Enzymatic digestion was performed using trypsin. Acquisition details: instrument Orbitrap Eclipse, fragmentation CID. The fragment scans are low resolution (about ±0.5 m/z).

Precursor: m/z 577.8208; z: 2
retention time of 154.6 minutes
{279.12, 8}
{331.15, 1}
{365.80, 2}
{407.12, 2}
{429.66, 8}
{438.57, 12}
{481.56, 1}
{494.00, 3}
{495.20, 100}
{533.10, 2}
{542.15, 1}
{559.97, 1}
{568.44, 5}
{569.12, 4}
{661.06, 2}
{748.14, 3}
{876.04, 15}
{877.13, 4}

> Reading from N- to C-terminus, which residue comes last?
The residue is phenylalanine (F).

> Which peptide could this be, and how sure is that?
[TMTpro]-ENLSQLF (confidence 0.95)

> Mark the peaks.
876.04 [b5], 279.12 [y2], 568.44 [prec-H2O²⁺], 877.13 [b5 M+1], 748.14 [b4], 494.00 [y4], 661.06 [b3], 407.12 [y3]